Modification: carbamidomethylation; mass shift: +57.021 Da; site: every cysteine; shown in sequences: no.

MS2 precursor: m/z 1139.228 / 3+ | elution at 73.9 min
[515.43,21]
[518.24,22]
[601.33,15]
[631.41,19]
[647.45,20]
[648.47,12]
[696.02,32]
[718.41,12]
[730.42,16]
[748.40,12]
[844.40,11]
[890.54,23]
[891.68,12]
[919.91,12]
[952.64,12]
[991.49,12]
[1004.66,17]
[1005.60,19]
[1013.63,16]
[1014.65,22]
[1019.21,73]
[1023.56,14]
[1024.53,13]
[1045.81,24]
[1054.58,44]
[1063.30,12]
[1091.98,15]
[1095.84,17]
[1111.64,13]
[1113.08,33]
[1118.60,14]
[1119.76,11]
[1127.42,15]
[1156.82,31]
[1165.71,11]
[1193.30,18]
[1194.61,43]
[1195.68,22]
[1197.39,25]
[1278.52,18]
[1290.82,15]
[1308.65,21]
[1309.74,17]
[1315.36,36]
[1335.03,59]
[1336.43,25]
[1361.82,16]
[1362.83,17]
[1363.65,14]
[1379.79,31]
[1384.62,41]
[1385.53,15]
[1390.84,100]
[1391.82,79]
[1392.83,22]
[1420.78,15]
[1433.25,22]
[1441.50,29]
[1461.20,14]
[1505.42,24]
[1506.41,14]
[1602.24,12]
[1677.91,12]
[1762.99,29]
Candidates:
1. TASFEIVDCLGDAPDIHALPVGNAGNITAYWK 0.90
PTMs: only the fixed ones | Calculated monoisotopic mass: 3414.6554 Da | Intensity explained: 59% | Backbone bonds with an ion: 9 of 31 | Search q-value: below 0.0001 | Observed mass: 3414.662 Da | Order not shown by the fragments: T1-F4, E5-I6, D8-D12, P14-L19, P20-V21, G22-A24, G25-A29, Y30-K32
Ions assigned: 518.24 is b5-H2O, 631.41 is b6-H2O, 647.45 is y12++ or y18+++, 696.02 is y13++, 730.42 is b7-H2O, 748.40 is b7, 890.54 is y25+++, 952.64 is y8, 1004.66 is b19-H2O++, 1005.60 is y9-H2O or b9-H2O, 1013.63 is b19++, 1019.21 is y19++, 1023.56 is y9 or b9, 1045.81 is y20-H2O++, 1054.58 is y20++, 1111.64 is b21++, 1118.60 is b10-H2O, 1119.76 is b10-H2O 13C, 1194.61 is y11, 1195.68 is y11 13C, 1197.39 is y23++ or b23++, 1308.65 is b12, 1309.74 is b12 13C, 1335.03 is y25++, 1379.79 is b13, 1384.62 is y26++, 1390.84 is y13, 1391.82 is y13 13C, 1461.20 is b29++, 1505.42 is y28++

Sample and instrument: In terms of species, the sample is from Cutibacterium granulosum DSM 20700. The proteins had been digested by trypsin. MS2 spectra: CID, acquired on Orbitrap Fusion Lumos. Fragment tolerance: 0.5 m/z.